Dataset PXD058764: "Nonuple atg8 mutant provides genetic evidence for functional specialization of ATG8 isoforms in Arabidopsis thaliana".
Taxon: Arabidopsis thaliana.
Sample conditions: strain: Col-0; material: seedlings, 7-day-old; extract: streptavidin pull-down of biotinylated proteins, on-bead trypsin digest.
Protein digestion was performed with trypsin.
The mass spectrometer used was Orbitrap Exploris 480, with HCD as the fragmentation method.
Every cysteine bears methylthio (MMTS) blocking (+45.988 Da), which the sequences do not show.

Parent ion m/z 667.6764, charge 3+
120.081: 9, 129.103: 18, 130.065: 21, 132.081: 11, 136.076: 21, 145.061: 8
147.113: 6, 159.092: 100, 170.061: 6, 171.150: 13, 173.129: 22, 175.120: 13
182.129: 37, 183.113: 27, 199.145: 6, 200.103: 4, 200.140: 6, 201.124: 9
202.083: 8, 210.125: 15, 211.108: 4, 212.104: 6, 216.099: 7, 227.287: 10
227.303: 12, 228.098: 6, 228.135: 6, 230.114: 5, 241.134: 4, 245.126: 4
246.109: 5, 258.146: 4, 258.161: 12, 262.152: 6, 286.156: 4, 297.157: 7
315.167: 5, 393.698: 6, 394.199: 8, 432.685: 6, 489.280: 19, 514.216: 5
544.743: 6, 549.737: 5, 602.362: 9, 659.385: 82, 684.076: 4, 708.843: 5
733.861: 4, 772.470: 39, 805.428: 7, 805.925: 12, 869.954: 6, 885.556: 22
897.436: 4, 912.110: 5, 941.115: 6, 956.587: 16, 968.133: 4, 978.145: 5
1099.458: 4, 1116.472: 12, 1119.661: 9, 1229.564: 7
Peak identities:
ion	m/z
y1 +R	175.120
y4 +SNL	489.280
y5 +L	602.362
y6 +G	659.385
y7 +L	772.470
y8 +L	885.556
y9 +A	956.587
y10 +Y	1119.661
b2 +SG	145.061
b3 +T	246.109
b10	1116.472
b11 +L	1229.564
y14-H2O++	805.428
y14-NH3++	805.925
y15-NH3++	869.954
b3-H2O	228.098
b8-H2O++	432.685
b9-H2O++	514.216
b10-NH3	1099.458
b10-H2O++	549.737
internal GLS	258.146
internal LSN-H2O	297.157
internal LSN	315.167
imm Y	136.076
Candidates:
1. SGTQQQDHYALLGLSNLR 99%
Chemical formula: C85H137N27O29; Calculated mass: 2000.0076 Da; Matched intensity: 42%; Residues whose order the peaks leave open: S1-G2, Q4-H8, S15-L17